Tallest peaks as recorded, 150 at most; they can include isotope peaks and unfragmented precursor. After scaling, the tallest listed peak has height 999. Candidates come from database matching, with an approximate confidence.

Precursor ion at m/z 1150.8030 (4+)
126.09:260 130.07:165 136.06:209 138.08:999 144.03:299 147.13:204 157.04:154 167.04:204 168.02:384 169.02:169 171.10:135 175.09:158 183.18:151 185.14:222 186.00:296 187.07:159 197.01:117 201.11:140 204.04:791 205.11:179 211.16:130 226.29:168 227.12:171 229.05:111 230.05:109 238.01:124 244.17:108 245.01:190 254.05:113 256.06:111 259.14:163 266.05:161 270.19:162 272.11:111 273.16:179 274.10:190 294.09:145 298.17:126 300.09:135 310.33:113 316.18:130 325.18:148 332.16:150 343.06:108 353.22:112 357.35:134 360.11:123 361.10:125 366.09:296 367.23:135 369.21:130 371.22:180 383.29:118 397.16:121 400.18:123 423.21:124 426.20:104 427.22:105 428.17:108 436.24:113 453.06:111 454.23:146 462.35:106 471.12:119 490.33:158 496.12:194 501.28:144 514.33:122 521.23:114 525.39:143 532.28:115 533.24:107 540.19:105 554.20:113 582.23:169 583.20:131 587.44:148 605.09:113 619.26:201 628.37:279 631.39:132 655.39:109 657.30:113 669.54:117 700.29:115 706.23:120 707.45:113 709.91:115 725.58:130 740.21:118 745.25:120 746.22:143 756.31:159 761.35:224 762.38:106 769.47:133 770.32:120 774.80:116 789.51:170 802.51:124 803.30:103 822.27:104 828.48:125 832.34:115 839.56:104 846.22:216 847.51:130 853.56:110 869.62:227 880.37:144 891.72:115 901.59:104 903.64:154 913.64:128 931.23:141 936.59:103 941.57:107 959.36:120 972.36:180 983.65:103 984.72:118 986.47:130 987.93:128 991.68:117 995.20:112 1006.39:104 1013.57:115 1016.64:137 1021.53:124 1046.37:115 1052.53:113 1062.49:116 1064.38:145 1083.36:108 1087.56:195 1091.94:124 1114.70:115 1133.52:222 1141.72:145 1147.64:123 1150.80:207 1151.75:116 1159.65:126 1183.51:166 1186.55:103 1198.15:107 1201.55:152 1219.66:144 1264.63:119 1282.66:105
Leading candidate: unidentified
Precursor neutral mass: 4599.183 Da

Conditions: Sample origin: Mus musculus. Recorded on Orbitrap Fusion Lumos. The fragment scans are low resolution (about ±0.5 m/z).